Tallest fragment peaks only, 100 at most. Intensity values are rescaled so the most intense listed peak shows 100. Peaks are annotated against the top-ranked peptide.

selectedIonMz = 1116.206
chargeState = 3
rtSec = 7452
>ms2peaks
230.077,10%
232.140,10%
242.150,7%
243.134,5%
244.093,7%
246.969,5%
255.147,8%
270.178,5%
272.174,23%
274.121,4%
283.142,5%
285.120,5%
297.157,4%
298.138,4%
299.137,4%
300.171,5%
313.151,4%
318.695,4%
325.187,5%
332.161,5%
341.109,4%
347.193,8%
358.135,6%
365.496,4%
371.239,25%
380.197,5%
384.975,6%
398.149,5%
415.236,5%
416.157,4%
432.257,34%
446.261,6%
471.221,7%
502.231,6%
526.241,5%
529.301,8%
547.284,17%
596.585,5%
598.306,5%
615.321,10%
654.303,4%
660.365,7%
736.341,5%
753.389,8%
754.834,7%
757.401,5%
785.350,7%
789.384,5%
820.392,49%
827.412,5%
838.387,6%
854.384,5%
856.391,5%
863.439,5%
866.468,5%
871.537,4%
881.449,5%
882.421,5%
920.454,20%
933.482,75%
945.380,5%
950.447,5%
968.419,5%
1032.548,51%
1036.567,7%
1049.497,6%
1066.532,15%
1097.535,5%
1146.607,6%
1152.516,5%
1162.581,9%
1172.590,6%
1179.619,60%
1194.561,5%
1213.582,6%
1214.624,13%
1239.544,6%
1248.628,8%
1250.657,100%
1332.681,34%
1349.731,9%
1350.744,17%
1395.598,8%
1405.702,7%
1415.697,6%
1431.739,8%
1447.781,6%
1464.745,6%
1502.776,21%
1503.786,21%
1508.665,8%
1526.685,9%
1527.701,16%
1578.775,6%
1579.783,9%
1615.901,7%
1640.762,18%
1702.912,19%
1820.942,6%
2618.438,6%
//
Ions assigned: y2 +GR = 232.140; y4 +TV = 432.257; y5 +D = 547.284; y6 +L = 660.365; y7 +C(cam) = 820.392; y8 +L = 933.482; y9 +V = 1032.548; y10 +F = 1179.619; y11 +A = 1250.657; y12 +V = 1349.731; y13 +N(deam) = 1464.745; y14 +D = 1579.783; y16 +LQ = 1820.942; y21++ = 1162.581; b2 +WL = 300.171; b10 = 1239.544; b13 +SSL = 1526.685; y4-NH3 = 415.236; y12-NH3 = 1332.681; b12-H2O = 1395.598; b13-H2O = 1508.665; b13-H2O++ = 754.834; a2 = 272.174; int. DN = 230.077; int. LQ = 242.150; int. LE = 243.134; int. QD = 244.093; int. LC(cam) = 274.121; int. LC(cam)LD = 502.231; b13 M+1 = 1527.701
Peptide candidates:
1) WLEDNLDHTDSSLLQDN(deam)VAFVLC(cam)LDTVGR: fairly high
2) WLEDNLDHTDSSLLQDNVAFVLC(cam)LDTVGR at M+1: very low
Deamidation and a 13C precursor both add about 1 Da.
Chemical formula: C145H224N38O51S
Calculated monoisotopic mass: 3345.5823 Da
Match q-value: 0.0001
Protein match: BOS complex subunit NCLN (NCLN, Q969V3)
Protein's organism: Homo sapiens

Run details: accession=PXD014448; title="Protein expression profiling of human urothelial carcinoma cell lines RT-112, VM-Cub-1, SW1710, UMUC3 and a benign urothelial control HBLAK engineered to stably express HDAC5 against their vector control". Taxon: Homo sapiens. Recorded for this sample: strain: RT-112; material: cultured cells; genotype: empty vector control; health: urothelial carcinoma; medium: DMEM GlutaMAX with 10% fetal calf serum. Digestion: trypsin. Acquisition: HCD on Q Exactive.